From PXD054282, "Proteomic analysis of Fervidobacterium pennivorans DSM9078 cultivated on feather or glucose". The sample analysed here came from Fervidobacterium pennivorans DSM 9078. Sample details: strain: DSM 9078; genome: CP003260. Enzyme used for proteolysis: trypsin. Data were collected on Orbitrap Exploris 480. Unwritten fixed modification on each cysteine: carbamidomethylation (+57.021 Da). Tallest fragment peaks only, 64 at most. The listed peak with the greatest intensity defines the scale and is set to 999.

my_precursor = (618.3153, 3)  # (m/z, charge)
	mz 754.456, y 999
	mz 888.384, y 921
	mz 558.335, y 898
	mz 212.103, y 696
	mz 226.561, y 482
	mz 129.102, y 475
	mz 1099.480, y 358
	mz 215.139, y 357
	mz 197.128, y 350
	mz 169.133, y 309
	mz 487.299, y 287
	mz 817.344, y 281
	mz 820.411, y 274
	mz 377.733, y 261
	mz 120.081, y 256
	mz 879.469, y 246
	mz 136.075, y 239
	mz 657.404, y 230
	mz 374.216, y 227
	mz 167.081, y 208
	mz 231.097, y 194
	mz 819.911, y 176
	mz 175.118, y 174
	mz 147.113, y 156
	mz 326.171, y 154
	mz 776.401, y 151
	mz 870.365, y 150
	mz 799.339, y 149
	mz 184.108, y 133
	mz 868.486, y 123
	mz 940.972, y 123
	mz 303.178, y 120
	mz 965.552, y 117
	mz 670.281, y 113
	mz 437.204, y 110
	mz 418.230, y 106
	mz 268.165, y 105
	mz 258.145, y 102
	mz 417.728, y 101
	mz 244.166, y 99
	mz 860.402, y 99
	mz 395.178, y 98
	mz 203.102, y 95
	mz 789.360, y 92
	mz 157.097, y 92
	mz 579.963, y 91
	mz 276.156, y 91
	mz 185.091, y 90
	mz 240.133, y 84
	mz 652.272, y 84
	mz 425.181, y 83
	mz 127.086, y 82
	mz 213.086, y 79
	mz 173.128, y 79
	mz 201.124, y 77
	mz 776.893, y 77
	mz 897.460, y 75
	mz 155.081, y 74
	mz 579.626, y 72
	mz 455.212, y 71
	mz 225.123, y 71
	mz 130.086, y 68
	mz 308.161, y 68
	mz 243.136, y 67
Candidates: {"TGEHGSTFAPNPVALAAGR": "high"}
Modified residues: none
Chemical formula: C80H125N25O26
Monoisotopic mass: 1851.9228 Da
Precursor error: +0.7 ppm
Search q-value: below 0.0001
Protein: Ornithine/acetylornithine aminotransferase (Ferpe_0315, H9UAB3)
Organism: Fervidobacterium pennivorans
Stretches of unproven order: T1-H4, G5-T7, P10-N11, A17-G18
Peak annotations:
	mz 754.456, y 999, ann y8
	mz 888.384, y 921, ann b9
	mz 558.335, y 898, ann y6
	mz 212.103, y 696, ann internal PN
	mz 226.561, y 482, ann ?
	mz 129.102, y 475, ann ?
	mz 1099.480, y 358, ann b11
	mz 215.139, y 357, ann ?
	mz 197.128, y 350, ann internal PV
	mz 169.133, y 309, ann internal PV-CO
	mz 487.299, y 287, ann y5
	mz 817.344, y 281, ann b8
	mz 820.411, y 274, ann ?
	mz 377.733, y 261, ann y8²⁺
	mz 120.081, y 256, ann Imm-F
	mz 879.469, y 246, ann ?
	mz 136.075, y 239, ann ?
	mz 657.404, y 230, ann y7
	mz 374.216, y 227, ann y4
	mz 167.081, y 208, ann ?
	mz 231.097, y 194, ann ?
	mz 819.911, y 176, ann ?
	mz 175.118, y 174, ann y1
	mz 147.113, y 156, ann ?
	mz 326.171, y 154, ann ?
	mz 776.401, y 151, ann ?
	mz 870.365, y 150, ann b9-H2O
	mz 799.339, y 149, ann b8-H2O
	mz 184.108, y 133, ann internal PN-CO
	mz 868.486, y 123, ann ?
	mz 940.972, y 123, ann ?
	mz 303.178, y 120, ann y3
	mz 965.552, y 117, ann y10
	mz 670.281, y 113, ann b7
	mz 437.204, y 110, ann ?
	mz 418.230, y 106, ann ?
	mz 268.165, y 105, ann internal PVA
	mz 258.145, y 102, ann ?
	mz 417.728, y 101, ann ?
	mz 244.166, y 99, ann ?
	mz 860.402, y 99, ann ?
	mz 395.178, y 98, ann ?
	mz 203.102, y 95, ann ?
	mz 789.360, y 92, ann ?
	mz 157.097, y 92, ann ?
	mz 579.963, y 91, ann ?
	mz 276.156, y 91, ann ?
	mz 185.091, y 90, ann ?
	mz 240.133, y 84, ann ?
	mz 652.272, y 84, ann b7-H2O
	mz 425.181, y 83, ann b4
	mz 127.086, y 82, ann ?
	mz 213.086, y 79, ann ?
	mz 173.128, y 79, ann ?
	mz 201.124, y 77, ann ?
	mz 776.893, y 77, ann ?
	mz 897.460, y 75, ann ?
	mz 155.081, y 74, ann ?
	mz 579.626, y 72, ann ?
	mz 455.212, y 71, ann ?
	mz 225.123, y 71, ann ?
	mz 130.086, y 68, ann ?
	mz 308.161, y 68, ann ?
	mz 243.136, y 67, ann ?